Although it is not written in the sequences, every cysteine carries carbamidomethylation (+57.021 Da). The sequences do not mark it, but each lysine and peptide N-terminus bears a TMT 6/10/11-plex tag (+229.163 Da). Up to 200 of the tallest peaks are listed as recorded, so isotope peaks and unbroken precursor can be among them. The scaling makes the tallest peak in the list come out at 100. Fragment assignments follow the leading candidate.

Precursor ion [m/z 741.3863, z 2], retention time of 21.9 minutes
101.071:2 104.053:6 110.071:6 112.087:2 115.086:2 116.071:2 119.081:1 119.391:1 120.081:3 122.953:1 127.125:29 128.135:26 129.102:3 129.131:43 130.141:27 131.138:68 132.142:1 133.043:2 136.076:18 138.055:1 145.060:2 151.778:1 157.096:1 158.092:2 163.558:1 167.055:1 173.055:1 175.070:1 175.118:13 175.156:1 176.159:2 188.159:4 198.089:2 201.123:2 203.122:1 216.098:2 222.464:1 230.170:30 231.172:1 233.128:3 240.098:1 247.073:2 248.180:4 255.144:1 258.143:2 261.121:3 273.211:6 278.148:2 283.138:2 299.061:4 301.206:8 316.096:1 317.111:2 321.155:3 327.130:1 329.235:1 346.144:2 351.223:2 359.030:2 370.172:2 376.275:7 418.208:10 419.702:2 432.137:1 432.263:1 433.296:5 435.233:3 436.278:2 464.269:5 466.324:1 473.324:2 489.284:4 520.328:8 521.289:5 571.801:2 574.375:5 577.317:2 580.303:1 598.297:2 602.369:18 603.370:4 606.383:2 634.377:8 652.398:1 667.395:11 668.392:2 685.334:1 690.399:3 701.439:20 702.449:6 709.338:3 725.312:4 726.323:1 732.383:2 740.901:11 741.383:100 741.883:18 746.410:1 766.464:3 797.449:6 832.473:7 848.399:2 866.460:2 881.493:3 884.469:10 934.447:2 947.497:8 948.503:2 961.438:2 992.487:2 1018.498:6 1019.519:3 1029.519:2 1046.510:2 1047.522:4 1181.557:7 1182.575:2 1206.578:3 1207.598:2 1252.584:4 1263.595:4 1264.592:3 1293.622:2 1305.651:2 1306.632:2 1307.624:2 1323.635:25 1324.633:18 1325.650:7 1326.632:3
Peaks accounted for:
175.118,y1
435.233,y3
598.297,y4
685.334,y5
848.399,y6
1018.498,y8
1181.557,y9
301.206,b1
464.269,b2
521.289,b3
634.377,b4
797.449,b5
884.469,b6
1047.522,b7
158.092,y1-NH3
321.155,y2-NH3
418.208,y3-NH3
866.460,b6-H2O
1029.519,b7-H2O
273.211,a1
436.278,a2
606.383,a4
732.383,precursor-H2O++
741.383,precursor++
112.087,imm R-NH3
136.076,imm Y
230.170,tag ion
127.125,reporter ion
128.135,reporter ion
129.131,reporter ion
130.141,reporter ion
131.138,reporter ion
132.142,reporter ion isotope
231.172,tag ion isotope
741.883,precursor++ isotope
Candidate: AYGIYSYPYR, 99%
PTMs: only the fixed ones; Formula: C69[13C]4H101N14[15N]O18; Monoisotopic mass: 1480.7554 Da; Error: +1.8 ppm; Share of listed intensity explained: 59%; Backbone bonds with an ion: 8 of 9; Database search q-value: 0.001; Protein: Peptidase S1 domain-containing protein (LOC100858579, A0A8V1AFB0); Observed mass: 1480.758 Da

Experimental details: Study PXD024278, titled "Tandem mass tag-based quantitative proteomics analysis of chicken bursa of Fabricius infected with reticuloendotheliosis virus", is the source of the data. The sample analysed here came from Gallus gallus. Enzyme: trypsin. The peptide ions were fragmented by HCD; the mass spectrometer was Q Exactive Plus.